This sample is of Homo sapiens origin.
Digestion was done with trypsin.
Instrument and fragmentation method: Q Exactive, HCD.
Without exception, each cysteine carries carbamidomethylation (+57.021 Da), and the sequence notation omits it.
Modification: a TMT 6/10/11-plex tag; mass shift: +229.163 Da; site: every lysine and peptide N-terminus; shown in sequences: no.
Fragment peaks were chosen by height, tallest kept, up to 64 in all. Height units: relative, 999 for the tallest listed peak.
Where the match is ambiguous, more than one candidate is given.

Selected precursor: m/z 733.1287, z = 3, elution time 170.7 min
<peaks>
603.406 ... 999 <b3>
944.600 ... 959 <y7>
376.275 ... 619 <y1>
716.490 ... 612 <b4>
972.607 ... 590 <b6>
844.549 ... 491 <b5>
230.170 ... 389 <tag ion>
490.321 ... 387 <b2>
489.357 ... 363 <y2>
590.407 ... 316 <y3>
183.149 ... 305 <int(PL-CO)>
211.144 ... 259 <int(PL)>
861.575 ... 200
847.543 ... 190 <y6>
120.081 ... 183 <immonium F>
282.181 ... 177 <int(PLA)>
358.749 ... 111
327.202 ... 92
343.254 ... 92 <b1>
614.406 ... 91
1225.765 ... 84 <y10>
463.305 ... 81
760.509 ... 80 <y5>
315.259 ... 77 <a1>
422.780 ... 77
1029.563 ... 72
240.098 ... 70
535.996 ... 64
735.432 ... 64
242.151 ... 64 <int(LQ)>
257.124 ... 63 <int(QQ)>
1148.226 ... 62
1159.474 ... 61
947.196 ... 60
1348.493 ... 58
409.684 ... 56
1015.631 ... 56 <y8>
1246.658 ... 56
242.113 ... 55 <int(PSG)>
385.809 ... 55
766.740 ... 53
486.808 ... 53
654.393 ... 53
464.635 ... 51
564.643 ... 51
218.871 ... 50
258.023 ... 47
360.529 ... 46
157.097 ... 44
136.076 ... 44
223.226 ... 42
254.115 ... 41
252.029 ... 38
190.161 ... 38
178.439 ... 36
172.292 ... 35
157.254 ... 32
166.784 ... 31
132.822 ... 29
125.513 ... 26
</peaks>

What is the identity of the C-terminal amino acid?
K, lysine.

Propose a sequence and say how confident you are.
{"LFLLQQPLAPSGLTLK": 0.99}

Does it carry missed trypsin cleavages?
Zero.

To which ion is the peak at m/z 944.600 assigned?
The peak at m/z 944.600 comes from y7, that is, the last 7 residues (PSGLTLK), charge 1+.